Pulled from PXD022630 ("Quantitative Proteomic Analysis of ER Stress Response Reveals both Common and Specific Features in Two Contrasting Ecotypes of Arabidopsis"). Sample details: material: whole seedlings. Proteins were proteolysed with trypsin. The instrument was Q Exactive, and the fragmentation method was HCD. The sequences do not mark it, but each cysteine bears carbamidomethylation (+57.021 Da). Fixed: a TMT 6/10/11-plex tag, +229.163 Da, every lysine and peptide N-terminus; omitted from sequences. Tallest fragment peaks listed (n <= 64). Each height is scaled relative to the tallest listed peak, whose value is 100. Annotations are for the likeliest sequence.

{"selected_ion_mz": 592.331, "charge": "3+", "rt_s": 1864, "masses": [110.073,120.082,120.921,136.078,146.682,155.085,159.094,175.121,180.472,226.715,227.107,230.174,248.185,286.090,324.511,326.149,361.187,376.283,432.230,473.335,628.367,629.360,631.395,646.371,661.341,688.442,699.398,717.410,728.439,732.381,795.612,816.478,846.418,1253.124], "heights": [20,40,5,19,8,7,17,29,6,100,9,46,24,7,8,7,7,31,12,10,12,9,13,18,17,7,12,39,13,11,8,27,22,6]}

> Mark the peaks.
175.121 = y(1), 230.174 = tag ion, 361.187 = y(3), 432.230 = b(2), 628.367 = b(4)-18, 629.360 = b(4)-18 13C, 646.371 = b(4), 661.341 = y(6), 699.398 = b(5)-18, 717.410 = b(5), 732.381 = y(7), 816.478 = b(6), 846.418 = y(8)

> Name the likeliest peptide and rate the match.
{"DSLTAVLNATQAADR": 0.99}

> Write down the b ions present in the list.
b2, b4, b5 and b6.

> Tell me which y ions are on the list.
y1, y3, y6, y7 and y8.

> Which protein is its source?
Calmodulin-binding transcription activator 2 (CAMTA2, Q6NPP4), residues 807 to 821; number of other genes with the same peptide: 2.